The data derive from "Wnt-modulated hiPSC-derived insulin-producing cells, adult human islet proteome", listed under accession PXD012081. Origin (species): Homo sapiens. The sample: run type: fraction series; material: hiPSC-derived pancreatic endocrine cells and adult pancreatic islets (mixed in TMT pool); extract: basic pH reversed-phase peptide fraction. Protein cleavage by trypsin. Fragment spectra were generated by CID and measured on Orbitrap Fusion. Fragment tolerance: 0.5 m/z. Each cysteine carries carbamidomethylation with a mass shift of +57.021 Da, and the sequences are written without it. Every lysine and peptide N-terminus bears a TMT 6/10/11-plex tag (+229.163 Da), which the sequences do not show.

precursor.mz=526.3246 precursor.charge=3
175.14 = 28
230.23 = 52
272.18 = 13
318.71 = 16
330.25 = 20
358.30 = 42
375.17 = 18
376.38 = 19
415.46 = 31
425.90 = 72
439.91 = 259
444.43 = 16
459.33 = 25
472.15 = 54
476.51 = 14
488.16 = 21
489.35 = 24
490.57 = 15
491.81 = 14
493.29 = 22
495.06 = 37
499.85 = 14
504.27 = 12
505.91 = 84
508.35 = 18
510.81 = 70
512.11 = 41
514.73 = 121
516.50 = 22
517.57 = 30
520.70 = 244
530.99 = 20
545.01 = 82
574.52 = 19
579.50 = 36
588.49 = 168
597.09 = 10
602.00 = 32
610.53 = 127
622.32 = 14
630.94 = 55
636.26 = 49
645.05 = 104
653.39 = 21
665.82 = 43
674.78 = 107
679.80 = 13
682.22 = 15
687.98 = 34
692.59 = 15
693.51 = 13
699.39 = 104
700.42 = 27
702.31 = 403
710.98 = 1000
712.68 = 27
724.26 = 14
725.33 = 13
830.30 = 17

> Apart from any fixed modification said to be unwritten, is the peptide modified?
No, none to report.

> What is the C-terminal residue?
Arginine, symbol R.

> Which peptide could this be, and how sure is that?
QYKPLSLNR
Confidence: very strong

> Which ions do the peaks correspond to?
175.14	y_1
358.30	b_1
439.91	b_3++
489.35	y_4
493.29	a_2
520.70	precursor-H2O+++
545.01	b_5++
588.49	b_6++
610.53	y_8++
645.05	b_7++
699.39	y_6
700.42	y_6 13C
702.31	b_8++

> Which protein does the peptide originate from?
Large ribosomal subunit protein uL15m (MRPL15, Q9P015), residues 92 to 100.

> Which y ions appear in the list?
y1, y4, y6 and y8.

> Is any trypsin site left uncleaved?
No.

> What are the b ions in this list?
b1, b3, b5, b6, b7 and b8.